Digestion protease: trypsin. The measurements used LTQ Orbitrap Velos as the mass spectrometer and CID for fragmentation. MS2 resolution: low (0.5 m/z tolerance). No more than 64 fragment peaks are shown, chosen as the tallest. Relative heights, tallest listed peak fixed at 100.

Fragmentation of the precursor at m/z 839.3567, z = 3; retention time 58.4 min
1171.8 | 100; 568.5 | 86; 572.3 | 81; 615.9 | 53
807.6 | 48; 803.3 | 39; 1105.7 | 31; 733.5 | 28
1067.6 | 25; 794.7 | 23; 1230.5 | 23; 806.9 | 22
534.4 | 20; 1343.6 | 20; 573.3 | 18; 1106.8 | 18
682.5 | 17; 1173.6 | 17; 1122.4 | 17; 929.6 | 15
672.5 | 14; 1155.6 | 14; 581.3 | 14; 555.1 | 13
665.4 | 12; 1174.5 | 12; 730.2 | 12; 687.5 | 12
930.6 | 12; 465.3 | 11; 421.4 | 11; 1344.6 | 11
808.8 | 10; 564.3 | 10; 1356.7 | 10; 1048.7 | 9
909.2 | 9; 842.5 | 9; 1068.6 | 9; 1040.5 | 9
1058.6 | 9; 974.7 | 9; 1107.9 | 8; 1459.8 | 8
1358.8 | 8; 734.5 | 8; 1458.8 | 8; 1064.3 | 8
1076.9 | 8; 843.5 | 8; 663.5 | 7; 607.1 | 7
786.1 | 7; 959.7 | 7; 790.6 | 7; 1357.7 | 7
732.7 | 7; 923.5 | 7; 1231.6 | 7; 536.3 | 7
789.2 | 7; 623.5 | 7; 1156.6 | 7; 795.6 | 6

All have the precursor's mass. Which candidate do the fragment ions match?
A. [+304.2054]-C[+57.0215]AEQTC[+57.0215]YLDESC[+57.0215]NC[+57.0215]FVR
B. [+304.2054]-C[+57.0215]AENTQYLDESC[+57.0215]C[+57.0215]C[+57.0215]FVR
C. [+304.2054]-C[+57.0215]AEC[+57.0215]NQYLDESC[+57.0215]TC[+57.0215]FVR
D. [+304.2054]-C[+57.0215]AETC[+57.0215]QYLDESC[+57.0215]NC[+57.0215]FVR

C
Matched b and y ion counts: 5 for A, 6 for B, 15 for C and 6 for D.

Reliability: 99%
Assigned peaks: 421.4 y3+; 581.3 y4+; 682.5 y5+; 842.5 y6+; 929.6 y7+; 1058.6 y8+; 1173.6 y9+; 465.3 b1+; 536.3 b2+; 665.4 b3+; 1067.6 b6+; 1230.5 b7+; 615.9 b7++; 1343.6 b8+; 672.5 b8++; 1458.8 b9+; 730.2 b9++; 794.7 b10++; 1048.7 b14++; 1122.4 b15++; 1171.8 b16++; 564.3 y4-NH3+; 663.5 b8-H2O++; 909.2 b12-H2O++; 959.7 b13-H2O++; 930.6 y7+ iso1; 1068.6 b6+ iso1; 1174.5 y9+ iso1; 1231.6 b7+ iso1; 1344.6 b8+ iso1; 1459.8 b9+ iso1